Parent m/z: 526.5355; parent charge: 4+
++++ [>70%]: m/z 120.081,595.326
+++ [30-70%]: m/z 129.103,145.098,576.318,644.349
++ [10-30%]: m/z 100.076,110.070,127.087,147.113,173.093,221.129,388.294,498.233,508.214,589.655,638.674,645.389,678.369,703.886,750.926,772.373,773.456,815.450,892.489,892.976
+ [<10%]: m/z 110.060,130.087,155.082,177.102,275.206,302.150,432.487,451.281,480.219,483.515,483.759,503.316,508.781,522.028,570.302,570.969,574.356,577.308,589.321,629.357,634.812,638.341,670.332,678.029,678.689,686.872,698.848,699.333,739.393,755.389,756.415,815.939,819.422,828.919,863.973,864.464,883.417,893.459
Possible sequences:
1. ATFGPEKDQLDKQAADLKK (99%)
Chemical formula: C92H151N25O31
Monoisotopic mass: 2102.1008 Da
Share of listed intensity explained: 66%
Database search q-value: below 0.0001
Protein: Outer membrane protein OmpH, putative (DVU_2370, Q729I1)
Residues: 50-68
Taxon: Nitratidesulfovibrio vulgaris
Observed mass: 2102.113 Da
Matched peaks:
147.113  y1
275.206  y2
388.294  y3
503.316  y4
574.356  y5
645.389  y6
773.456  y7
451.281  y8^2
508.781  y9^2
629.357  y11^2
686.872  y12^2
750.926  y13^2
815.450  y14^2
863.973  y15^2
576.318  y15^3
892.489  y16^2
595.326  y16^3
644.349  y17^3
483.515  y17^4
678.029  y18^3
173.093  b2
129.103  y1-H2O
130.087  y1-NH3
756.415  y7-NH3
678.369  y12-NH3^2
155.082  b2-H2O
302.150  b3-H2O
145.098  a2
522.028  p-H2O^4
120.081  imm. F

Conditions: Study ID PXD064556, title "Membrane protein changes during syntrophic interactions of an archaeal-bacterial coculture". The study's record names Nitratidesulfovibrio vulgaris str. Hildenborough and Methanococcus maripaludis S2. Experimental condition: material: whole cells; medium: CCMA medium, anaerobic, 37 °C; time: stationary phase. Digestion enzyme: trypsin. Mass spectrometer: Orbitrap Exploris 480. Fragmentation method: HCD.